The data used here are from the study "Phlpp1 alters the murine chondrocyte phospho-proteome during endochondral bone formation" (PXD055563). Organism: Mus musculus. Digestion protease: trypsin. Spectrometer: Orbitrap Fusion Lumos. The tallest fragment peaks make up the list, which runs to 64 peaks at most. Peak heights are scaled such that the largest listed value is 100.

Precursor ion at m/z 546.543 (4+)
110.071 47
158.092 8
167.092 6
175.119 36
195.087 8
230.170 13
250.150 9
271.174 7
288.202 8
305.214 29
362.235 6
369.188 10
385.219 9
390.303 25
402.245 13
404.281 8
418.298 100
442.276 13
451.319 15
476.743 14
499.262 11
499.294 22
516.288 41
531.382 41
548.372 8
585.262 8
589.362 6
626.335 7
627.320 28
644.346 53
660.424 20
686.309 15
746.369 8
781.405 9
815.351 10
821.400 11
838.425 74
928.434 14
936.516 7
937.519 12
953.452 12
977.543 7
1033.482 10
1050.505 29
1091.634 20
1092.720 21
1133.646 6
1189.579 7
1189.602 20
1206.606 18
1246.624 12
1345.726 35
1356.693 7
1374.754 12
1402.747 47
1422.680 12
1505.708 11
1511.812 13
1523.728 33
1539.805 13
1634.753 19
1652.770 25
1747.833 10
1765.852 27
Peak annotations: 175.12 -> y1 +R, 288.20 -> y2 +L, 402.25 -> y3 +N, 516.29 -> y4 +N, 644.35 -> y5 +Q, 781.41 -> y6 +H, 838.43 -> y7 +G, 953.45 -> y8 +D, 1050.51 -> y9 +P, 1206.61 -> y10 +R, 1422.68 -> y12 +TD, 1523.73 -> y13 +T, 1652.77 -> y14 +E, 1765.85 -> y15 +L, 418.30 -> b1 +(+304.21)-L, 531.38 -> b2 +L, 660.42 -> b3 +E, 977.54 -> b6 +TTD, 1133.65 -> b7 +R, 1345.73 -> b9 +PD, 1402.75 -> b10 +G, 1539.81 -> b11 +H, 158.09 -> y1-NH3, 271.17 -> y2-NH3, 385.22 -> y3-NH3, 499.26 -> y4-NH3, 627.32 -> y5-NH3, 821.40 -> y7-NH3, 1033.48 -> y9-NH3, 1189.58 -> y10-NH3, 1505.71 -> y13-H2O, 1634.75 -> y14-H2O, 1747.83 -> y15-H2O, 390.30 -> a1, 1374.75 -> a10, 1511.81 -> a11, 167.09 -> int(GH-CO), 195.09 -> int(GH), 369.19 -> int(DRP), 110.07 -> immonium H, 305.21 -> whole tag
Hits:
- (+304.21)-LLETTDRPDGHQNNLR: 99%
Modifications: a TMTpro tag on the N-terminus; Formula: C85[13C]7H152N28[15N]2O31; Calculated mass: 2182.1415 Da; Explained intensity: 77%; Bonds covered: 14 of 15; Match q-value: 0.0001; Protein's organism: Mus musculus; Precursor neutral mass: 2182.143 Da; Residues whose order the peaks leave open: T5-D6